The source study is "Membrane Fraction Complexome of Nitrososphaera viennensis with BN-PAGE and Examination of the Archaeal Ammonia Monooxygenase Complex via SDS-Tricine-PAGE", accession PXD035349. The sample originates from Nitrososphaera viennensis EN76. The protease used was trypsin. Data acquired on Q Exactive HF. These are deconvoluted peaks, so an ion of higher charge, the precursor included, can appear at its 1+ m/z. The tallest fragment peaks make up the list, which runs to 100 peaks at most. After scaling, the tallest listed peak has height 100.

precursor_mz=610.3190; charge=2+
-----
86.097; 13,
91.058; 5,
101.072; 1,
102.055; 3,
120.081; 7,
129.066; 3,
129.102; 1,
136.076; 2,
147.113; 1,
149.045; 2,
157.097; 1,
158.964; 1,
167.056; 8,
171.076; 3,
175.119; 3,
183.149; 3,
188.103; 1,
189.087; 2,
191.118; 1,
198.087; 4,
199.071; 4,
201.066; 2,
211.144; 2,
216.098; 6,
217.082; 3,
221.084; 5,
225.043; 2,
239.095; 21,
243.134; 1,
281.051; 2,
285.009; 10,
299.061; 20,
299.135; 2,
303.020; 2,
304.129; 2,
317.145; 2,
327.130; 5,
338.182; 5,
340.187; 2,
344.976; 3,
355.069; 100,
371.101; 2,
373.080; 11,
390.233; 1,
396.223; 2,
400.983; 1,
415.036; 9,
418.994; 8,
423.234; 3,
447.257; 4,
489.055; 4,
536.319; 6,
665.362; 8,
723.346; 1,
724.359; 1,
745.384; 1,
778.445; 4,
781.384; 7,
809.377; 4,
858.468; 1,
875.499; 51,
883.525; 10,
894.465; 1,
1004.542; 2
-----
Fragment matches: {"86.097": "imm. L/I", "101.072": "a2+", "102.055": "imm. E", "120.081": "imm. F", "129.066": "b2+", "175.119": "y1+", "188.103": "a3+", "198.087": "b3-H2O+", "216.098": "b3+", "327.130": "b4-H2O+", "340.187": "int EPL", "423.234": "y3+", "536.319": "y4+", "665.362": "y5+", "778.445": "y6+", "858.468": "y7-NH3+", "875.499": "y7+", "1004.542": "y8+"}
Peptide matches: {"AGSEPLEITFR": "99%"}
Mods: none
Molecular formula: C54H86N14O18
Mass error: -0.8 ppm
Share of listed intensity explained: 30%
Bond coverage: 8 of 10
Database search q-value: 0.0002
Source protein: DUF432 domain-containing protein (NVIE_000120, A0A060HBN5)
Taxon: Nitrososphaera viennensis
Precursor neutral mass: 1218.623 Da